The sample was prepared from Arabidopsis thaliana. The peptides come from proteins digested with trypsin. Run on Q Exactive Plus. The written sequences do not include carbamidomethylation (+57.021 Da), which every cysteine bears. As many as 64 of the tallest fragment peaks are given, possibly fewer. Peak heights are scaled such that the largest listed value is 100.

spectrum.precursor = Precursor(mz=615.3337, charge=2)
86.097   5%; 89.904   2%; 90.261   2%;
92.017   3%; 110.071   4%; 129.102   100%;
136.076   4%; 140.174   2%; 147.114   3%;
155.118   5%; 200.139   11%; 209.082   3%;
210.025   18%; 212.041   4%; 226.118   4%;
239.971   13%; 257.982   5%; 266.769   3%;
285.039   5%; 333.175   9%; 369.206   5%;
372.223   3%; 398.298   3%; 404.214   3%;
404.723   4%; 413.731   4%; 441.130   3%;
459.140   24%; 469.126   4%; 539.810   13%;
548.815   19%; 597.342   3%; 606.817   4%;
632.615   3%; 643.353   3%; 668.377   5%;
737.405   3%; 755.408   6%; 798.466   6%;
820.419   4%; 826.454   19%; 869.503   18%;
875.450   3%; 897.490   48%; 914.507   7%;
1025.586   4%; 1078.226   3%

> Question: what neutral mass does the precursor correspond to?
The expression (m/z − 1.00728) × 2 evaluates to 1228.653 Da.

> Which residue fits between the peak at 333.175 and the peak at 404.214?
The spacing of 71.039 matches alanine (A), whose residue mass is 71.037.

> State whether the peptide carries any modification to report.
None to report.

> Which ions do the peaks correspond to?
333.175: y_3 +KAD
404.214: y_4 +A
597.342: b_6
668.377: b_7 +A
755.408: b_8 +S
826.454: b_9 +A
413.731: b_9++
897.490: b_10 +A
1025.586: b_11 +K
548.815: b_12++ +A
737.405: b_8-H2O
369.206: b_8-H2O++
404.723: b_9-H2O++
539.810: b_12-H2O++
606.817: parent-NH3++
86.097: imm L/I

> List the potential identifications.
LRGQAAASAAKAD - almost certain, 99%

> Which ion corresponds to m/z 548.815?
mz=548.815; ion=b_12++; description=the first 12 residues (LRGQAAASAAKA), charge 2+